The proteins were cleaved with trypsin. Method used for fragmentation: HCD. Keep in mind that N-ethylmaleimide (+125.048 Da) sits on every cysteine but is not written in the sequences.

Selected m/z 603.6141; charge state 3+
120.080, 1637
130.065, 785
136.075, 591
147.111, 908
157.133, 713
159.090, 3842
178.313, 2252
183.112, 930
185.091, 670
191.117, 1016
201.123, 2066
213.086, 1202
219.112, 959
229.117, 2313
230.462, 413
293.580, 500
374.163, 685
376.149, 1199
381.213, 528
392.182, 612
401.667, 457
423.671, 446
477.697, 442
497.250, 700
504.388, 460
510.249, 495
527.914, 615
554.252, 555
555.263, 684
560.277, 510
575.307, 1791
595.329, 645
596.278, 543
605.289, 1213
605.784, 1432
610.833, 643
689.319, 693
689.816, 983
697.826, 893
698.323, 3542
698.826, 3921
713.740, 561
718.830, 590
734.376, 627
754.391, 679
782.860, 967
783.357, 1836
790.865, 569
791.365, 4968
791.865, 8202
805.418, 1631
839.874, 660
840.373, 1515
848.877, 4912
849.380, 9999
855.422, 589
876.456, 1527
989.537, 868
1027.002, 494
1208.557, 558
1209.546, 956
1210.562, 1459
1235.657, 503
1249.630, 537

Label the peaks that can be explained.
147.111  y1 +K
381.213  y3 +SF
510.249  y4 +E
754.391  y6 +MI
855.422  y7 +T
554.252  y9^2 +DH
1208.557  y10 +T
697.826  y11^2 +W
790.865  y12^2 +W
229.117  b2 +ID
477.697  b7^2
596.278  y10-NH3^2
689.319  y11-NH3^2
839.874  y13-NH3^2
201.123  a2
120.080  immonium F
159.090  immonium W
689.816  y11-NH3^2+i

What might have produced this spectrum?
IDWWTDHTMIESFK (confidence 99%)

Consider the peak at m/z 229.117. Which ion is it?
Ion: b2. m/z: 229.117. Corresponds to the first 2 residues (ID), charge 1+.

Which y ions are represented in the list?
y1, y3, y4, y6, y7, y9, y10, y11 and y12.

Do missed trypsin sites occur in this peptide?
Count: 0.